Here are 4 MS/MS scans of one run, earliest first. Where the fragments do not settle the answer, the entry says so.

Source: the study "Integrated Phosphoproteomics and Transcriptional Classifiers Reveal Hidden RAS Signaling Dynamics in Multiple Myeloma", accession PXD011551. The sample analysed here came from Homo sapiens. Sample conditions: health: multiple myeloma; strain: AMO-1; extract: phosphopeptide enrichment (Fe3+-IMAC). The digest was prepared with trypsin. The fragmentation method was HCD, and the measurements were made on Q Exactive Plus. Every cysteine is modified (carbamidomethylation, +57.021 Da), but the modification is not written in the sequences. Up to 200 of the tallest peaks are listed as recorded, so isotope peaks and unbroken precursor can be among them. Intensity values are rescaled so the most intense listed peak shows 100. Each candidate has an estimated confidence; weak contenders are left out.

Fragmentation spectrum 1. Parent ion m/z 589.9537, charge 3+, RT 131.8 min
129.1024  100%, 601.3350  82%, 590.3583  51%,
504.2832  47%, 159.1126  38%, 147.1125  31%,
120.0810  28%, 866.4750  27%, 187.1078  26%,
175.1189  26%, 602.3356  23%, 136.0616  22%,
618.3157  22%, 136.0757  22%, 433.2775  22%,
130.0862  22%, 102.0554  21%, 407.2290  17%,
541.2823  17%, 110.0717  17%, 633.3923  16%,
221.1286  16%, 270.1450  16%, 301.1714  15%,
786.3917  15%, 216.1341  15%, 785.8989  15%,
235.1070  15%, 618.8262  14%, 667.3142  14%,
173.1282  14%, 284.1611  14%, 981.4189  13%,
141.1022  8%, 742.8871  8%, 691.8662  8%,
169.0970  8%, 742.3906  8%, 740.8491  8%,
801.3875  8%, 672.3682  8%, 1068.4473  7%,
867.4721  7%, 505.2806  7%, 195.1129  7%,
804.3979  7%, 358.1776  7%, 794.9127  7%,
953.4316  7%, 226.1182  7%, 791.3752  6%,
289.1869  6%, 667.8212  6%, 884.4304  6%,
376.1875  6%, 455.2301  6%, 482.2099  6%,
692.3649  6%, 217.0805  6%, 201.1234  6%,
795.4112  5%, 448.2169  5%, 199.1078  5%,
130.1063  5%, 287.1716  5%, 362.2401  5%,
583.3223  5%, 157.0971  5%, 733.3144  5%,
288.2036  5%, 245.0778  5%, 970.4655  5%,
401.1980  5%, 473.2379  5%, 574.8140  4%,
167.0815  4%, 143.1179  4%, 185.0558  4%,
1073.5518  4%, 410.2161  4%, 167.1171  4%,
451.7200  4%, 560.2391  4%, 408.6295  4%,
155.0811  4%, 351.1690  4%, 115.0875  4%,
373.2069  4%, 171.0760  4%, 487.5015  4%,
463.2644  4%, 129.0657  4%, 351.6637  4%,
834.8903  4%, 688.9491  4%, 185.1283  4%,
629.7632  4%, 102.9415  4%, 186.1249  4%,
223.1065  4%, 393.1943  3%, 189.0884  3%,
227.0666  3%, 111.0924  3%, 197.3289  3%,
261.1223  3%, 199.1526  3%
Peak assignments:
mz,ion
147.1125,y1
407.2290,y3
504.2832,y4
601.3350,y5
301.1714,y5(2+)
672.3682,y6
866.4750,y8
667.3142,y12(2+)
740.8491,y13(2+)
791.3752,y14(2+)
834.8903,y15(2+)
187.1078,b2
129.1024,y1-18
130.0862,y1-17
574.8140,y11-98(2+)
691.8662,y13-98(2+)
742.3906,y14-98(2+)
785.8989,y15-98(2+)
169.0970,b2-18
270.1450,b3-18
804.3979,b8-98
981.4189,b9-18
159.1126,a2
884.4304,parent(2+)
167.1171,int(PP-28)
171.0760,int(ST-18)
189.0884,int(ST)
195.1129,int(PP)
235.1070,int(FS)
261.1223,int(PY)
358.1776,int(PPY)
455.2301,int(PPPY)
120.0810,immonium F
136.0757,immonium Y
130.1063,y1-18 iso1
602.3356,y5 iso1
667.8212,y12(2+) iso1
692.3649,y13-98(2+) iso1
742.8871,y14-98(2+) iso1
867.4721,y8 iso1
Proposed sequence: VSTFSGRS[+79.9663]PPAPPPYK [highly likely, 95%]
Protein: Histone-lysine N-methyltransferase 2B (KMT2B, Q9UMN6)

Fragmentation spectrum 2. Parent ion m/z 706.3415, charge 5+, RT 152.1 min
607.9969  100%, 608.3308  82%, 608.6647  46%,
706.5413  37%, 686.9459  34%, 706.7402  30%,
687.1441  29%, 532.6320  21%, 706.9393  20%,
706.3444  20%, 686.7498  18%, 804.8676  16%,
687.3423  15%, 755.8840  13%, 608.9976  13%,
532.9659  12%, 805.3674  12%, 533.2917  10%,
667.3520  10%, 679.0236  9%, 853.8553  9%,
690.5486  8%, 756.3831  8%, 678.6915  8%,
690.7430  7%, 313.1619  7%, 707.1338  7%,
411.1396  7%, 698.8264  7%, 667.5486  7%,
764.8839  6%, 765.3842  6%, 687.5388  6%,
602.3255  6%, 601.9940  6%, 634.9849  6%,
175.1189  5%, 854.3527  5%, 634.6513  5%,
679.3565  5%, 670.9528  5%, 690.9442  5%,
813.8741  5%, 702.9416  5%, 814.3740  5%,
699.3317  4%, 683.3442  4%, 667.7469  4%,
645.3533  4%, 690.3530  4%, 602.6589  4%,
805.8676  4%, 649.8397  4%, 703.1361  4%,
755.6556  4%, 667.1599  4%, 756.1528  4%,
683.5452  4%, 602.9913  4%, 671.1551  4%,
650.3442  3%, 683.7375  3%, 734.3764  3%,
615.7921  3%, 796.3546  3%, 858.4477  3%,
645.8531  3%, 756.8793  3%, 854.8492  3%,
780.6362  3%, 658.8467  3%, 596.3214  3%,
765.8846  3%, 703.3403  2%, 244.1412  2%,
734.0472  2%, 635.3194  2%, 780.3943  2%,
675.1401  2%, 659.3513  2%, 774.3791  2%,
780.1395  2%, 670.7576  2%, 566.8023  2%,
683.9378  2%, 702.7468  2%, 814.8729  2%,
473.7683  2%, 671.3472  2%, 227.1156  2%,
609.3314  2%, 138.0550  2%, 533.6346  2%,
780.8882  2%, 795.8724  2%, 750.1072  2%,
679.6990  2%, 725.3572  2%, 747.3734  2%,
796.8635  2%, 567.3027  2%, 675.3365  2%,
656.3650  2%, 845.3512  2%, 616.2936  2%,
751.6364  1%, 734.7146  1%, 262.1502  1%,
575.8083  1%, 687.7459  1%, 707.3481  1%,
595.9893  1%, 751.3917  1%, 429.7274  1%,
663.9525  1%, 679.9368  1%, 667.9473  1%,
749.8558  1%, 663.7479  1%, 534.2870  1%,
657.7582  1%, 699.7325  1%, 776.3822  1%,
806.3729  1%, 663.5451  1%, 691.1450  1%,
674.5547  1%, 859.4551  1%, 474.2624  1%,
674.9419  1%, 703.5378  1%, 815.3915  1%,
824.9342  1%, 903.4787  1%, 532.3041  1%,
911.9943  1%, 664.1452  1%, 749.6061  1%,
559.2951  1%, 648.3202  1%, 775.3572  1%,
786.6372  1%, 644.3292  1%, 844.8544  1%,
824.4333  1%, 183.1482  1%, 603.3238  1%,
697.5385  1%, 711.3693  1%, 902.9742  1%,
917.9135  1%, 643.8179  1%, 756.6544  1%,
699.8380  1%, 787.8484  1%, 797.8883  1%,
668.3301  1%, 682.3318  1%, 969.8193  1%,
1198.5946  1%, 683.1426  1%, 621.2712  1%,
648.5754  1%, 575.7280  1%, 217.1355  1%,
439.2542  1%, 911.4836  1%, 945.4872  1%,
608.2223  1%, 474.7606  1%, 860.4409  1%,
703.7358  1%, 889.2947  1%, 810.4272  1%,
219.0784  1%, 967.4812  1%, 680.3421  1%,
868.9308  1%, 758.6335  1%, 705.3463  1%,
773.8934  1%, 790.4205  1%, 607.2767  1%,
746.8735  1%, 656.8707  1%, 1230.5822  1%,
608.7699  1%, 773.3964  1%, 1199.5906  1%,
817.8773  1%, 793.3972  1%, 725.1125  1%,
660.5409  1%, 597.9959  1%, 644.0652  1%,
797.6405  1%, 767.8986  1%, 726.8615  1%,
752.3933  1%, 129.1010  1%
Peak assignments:
mz,ion
175.1189,y1
533.2917,y4
648.3202,y5
858.4477,y7
429.7274,y7(2+)
945.4872,y8
656.3650,y11(2+)
532.6320,y13(3+)
911.4836,y15(2+)
607.9969,y15(3+)
678.6915,y17(3+)
969.8193,y24(3+)
244.1412,b2
411.1396,b3
621.2712,b5
1230.5822,b10
615.7921,b10(2+)
853.8553,b14(2+)
902.9742,y15-17(2+)
227.1156,b2-17
313.1619,b3-98
262.1502,b5-98(2+)
566.8023,b10-98(2+)
607.2767,b10-17(2+)
698.8264,b12-98(2+)
804.8676,b14-98(2+)
844.8544,b14-18(2+)
845.3512,b14-17(2+)
917.9135,b16-98(2+)
686.7498,parent-98(5+)
702.7468,parent-18(5+)
702.9416,parent-17(5+)
706.3444,parent(5+)
532.9659,y13(3+) iso1
567.3027,b10-98(2+) iso1
608.3308,y15(3+) iso1
608.6647,y15(3+) iso2
608.9976,y15(3+) iso3
616.2936,b10(2+) iso1
656.8707,y11(2+) iso1
679.0236,y17(3+) iso1
679.3565,y17(3+) iso2
686.9459,parent-98(5+) iso1
687.1441,parent-98(5+) iso2
687.3423,parent-98(5+) iso3
699.3317,b12-98(2+) iso1
699.8380,b12-98(2+) iso2
703.1361,parent-17(5+) iso1
703.3403,parent-17(5+) iso2
703.5378,parent-17(5+) iso3
706.5413,parent(5+) iso1
706.7402,parent(5+) iso2
706.9393,parent(5+) iso3
805.3674,b14-98(2+) iso1
805.8676,b14-98(2+) iso2
806.3729,b14-98(2+) iso3
854.3527,b14(2+) iso1
854.8492,b14(2+) iso2
859.4551,y7 iso1
903.4787,y15-17(2+) iso1
Proposed sequence: SRS[+79.9663]PITTNHRPS[+79.9663]PDPEQRPLRSPLDNMIR [about even, 60%]; SRS[+79.9663]PITTNHRPSPDPEQRPLRS[+79.9663]PLDNMIR [less likely, 25%]; another sequence or form [less likely, 15%]
The peaks do not settle the modification site.
Protein: Transcription factor ETV6 (ETV6, P41212)

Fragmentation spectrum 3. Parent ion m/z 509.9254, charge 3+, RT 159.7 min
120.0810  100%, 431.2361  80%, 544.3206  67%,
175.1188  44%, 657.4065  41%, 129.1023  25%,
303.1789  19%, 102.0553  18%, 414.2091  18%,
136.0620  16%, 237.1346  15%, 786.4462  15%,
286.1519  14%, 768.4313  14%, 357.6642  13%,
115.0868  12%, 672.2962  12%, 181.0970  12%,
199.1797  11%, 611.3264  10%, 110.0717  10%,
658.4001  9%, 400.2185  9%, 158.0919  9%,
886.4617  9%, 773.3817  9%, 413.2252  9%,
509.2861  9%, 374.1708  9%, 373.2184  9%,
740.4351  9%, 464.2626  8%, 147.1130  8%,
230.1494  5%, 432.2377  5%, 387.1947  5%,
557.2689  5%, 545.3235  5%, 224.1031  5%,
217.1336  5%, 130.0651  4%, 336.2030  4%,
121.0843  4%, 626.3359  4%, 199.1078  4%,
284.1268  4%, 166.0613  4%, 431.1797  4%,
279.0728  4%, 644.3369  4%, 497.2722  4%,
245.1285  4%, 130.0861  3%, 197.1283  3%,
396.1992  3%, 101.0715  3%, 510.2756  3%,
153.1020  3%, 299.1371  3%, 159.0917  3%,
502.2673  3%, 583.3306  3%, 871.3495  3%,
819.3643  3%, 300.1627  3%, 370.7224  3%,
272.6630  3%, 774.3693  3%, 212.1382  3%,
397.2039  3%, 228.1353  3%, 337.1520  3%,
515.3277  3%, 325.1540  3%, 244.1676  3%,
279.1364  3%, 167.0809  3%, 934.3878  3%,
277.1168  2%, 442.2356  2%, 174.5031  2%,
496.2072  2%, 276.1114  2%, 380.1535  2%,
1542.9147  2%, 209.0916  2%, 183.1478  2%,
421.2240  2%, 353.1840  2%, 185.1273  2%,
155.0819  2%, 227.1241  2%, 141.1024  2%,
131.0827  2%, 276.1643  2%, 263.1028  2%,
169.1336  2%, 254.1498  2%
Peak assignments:
mz,ion
175.1188,y1
303.1789,y2
431.2361,y3
544.3206,y4
272.6630,y4(2+)
657.4065,y5
786.4462,y6
230.1494,b2
159.0917,b3(2+)
871.3495,b7
158.0919,y1-17
286.1519,y2-17
413.2252,y3-18
414.2091,y3-17
768.4313,y6-18
212.1382,b2-18
400.2185,b4-98
497.2722,b5-98
644.3369,b6-98
773.3817,b7-98
387.1947,b7-98(2+)
886.4617,b8-98
217.1336,int(PF-28)
245.1285,int(PF)
277.1168,int(FE)
279.0728,int(T[+79.9663]P)
374.1708,int(PFE)
101.0715,immonium Q
102.0553,immonium E
120.0810,immonium F
121.0843,immonium F iso1
432.2377,y3 iso1
545.3235,y4 iso1
Proposed sequence: TKST[+79.9663]PFELIQQR [about even, 60%]; TKS[+79.9663]TPFELIQQR [about even, 40%]
The peaks do not settle the modification site.
Protein: Tyrosine-protein phosphatase non-receptor type 22 (PTPN22, Q9Y2R2)

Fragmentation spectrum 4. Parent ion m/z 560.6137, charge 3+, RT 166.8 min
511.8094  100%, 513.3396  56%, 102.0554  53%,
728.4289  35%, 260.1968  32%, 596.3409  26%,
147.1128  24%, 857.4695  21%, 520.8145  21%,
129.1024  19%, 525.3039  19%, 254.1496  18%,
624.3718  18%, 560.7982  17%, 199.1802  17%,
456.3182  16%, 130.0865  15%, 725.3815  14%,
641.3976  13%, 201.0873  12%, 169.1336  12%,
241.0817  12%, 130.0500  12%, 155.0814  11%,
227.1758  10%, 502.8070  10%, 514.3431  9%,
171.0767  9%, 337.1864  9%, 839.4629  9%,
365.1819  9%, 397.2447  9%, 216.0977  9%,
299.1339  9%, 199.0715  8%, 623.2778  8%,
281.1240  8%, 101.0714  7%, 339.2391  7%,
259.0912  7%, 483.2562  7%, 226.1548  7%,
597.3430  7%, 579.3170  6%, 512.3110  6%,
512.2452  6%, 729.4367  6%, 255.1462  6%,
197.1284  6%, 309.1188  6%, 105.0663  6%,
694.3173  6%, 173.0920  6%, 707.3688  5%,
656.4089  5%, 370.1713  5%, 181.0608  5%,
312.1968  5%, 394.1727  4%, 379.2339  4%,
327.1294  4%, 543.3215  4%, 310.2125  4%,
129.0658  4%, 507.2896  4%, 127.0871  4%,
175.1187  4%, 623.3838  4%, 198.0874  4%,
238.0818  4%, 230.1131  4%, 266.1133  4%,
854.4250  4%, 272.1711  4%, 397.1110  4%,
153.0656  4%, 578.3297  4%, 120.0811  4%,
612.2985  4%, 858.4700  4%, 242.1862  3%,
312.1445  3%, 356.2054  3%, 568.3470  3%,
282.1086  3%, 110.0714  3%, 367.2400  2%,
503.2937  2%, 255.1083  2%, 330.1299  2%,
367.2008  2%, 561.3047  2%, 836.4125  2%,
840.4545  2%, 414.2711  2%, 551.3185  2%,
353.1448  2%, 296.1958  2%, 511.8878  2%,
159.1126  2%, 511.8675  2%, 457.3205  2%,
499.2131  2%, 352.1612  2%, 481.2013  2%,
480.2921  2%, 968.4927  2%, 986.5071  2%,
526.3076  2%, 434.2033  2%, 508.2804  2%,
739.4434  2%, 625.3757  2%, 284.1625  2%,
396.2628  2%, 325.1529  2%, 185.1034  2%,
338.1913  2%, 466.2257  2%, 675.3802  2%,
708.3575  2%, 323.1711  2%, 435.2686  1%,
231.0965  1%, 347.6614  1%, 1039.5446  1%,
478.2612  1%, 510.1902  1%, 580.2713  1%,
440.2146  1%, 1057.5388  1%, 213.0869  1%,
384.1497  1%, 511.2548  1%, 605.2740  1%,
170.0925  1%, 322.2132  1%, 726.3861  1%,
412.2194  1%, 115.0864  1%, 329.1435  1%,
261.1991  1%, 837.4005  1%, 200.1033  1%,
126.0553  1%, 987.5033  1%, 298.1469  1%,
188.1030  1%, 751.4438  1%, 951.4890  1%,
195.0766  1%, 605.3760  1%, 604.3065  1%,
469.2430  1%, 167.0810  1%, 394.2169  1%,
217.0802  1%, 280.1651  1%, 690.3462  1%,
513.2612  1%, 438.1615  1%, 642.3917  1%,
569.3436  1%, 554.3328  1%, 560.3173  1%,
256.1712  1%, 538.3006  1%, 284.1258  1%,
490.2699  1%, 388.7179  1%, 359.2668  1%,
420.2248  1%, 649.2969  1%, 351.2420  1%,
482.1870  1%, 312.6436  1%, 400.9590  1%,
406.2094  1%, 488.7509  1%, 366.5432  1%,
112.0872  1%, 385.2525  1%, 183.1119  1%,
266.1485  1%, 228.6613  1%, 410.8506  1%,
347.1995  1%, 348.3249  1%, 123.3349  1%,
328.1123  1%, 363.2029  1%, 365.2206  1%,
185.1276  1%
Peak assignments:
mz,ion
147.1128,y1
260.1968,y2
359.2668,y3
456.3182,y4
228.6613,y4(2+)
513.3396,y5
641.3976,y6
728.4289,y7
857.4695,y8
986.5071,y9
227.1758,b2
394.1727,b3
623.2778,b5
694.3173,b6
129.1024,y1-18
130.0865,y1-17
242.1862,y2-18
624.3718,y6-17
356.2054,y7-17(2+)
839.4629,y8-18
1039.5446,y10-18
296.1958,b3-98
397.2447,b4-98
525.3039,b5-98
605.2740,b5-18
596.3409,b6-98
725.3815,b7-98
854.4250,b8-98
199.1802,a2
254.1496,int(GPV)
310.2125,int(PVL)
329.1435,int(QAE)
330.1299,int(AEE)
370.1713,int(SQGP)
397.1110,int(S[+79.9663]TQ)
101.0714,immonium Q
102.0554,immonium E
261.1991,y2 iso1
457.3205,y4 iso1
514.3431,y5 iso1
526.3076,b5-98 iso1
597.3430,b6-98 iso1
625.3757,y6-17 iso1
726.3861,b7-98 iso1
729.4367,y7 iso1
858.4700,y8 iso1
987.5033,y9 iso1
Proposed sequence: LLS[+79.9663]TQAEESQGPVLK [highly likely, 90%]; LLST[+79.9663]QAEESQGPVLK [less likely, 5%]
The peaks do not settle the modification site.
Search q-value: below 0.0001 | Protein: Pro-interleukin-16 (IL16, Q14005)